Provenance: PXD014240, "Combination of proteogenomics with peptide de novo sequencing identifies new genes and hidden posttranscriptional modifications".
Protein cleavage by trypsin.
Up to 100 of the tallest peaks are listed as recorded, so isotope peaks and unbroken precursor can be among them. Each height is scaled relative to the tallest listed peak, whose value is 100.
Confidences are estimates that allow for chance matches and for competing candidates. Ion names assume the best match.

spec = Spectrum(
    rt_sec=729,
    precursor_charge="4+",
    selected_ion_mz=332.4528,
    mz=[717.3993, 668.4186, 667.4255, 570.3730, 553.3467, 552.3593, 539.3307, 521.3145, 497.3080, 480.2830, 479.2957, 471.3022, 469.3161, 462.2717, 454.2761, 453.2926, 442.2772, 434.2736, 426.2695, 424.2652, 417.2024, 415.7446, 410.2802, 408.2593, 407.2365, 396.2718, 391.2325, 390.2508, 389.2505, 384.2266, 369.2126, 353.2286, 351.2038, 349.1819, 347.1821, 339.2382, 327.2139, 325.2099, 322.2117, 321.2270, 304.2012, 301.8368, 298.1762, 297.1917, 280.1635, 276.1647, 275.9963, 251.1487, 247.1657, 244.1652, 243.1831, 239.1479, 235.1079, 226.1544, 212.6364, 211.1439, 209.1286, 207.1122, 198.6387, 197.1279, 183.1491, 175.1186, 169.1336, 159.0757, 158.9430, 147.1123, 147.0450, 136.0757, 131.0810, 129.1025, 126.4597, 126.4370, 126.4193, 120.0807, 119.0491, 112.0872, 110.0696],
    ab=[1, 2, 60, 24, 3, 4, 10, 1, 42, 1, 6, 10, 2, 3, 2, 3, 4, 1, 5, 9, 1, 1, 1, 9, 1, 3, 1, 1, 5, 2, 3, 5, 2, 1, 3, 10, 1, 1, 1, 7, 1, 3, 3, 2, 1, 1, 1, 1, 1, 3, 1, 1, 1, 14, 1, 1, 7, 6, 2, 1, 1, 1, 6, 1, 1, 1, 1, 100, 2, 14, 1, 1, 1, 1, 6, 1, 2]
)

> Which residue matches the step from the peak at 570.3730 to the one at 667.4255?
The interval measures 97.0525 and matches proline (P), residue mass 97.0528.

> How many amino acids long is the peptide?
Its length is 12 residues.

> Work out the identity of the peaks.
147.1123 -> y1+ | 244.1652 -> y2+ | 471.3022 -> y4+ | 570.3730 -> y5+ | 667.4255 -> y6+ | 415.7446 -> y7++ | 276.1647 -> y10++++ | 226.1544 -> b2+ | 339.2382 -> b3+ | 426.2695 -> b4+ | 497.3080 -> b5+ | 129.1025 -> y1-H2O+ | 297.1917 -> y3-H2O+ | 298.1762 -> y3-NH3+ | 453.2926 -> y4-H2O+ | 454.2761 -> y4-NH3+ | 553.3467 -> y5-NH3+ | 407.2365 -> y7-NH3++ | 209.1286 -> b2-NH3+ | 321.2270 -> b3-H2O+ | 322.2117 -> b3-NH3+ | 408.2593 -> b4-H2O+ | 479.2957 -> b5-H2O+ | 480.2830 -> b5-NH3+ | 131.0810 -> internal SA-CO | 159.0757 -> internal SA | 169.1336 -> internal PV-CO | 183.1491 -> internal PI-CO | 197.1279 -> internal PV | 207.1122 -> internal AY-CO | 211.1439 -> internal PI | 235.1079 -> internal AY | 327.2139 -> internal VRA | 353.2286 -> internal PVR | 369.2126 -> internal PISA | 424.2652 -> internal PVRA | 521.3145 -> internal PVRAP | 112.0872 -> Imm-R-NH3 | 136.0757 -> Imm-Y

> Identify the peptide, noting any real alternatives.
KPISAYPVRAPK
Probability: 99%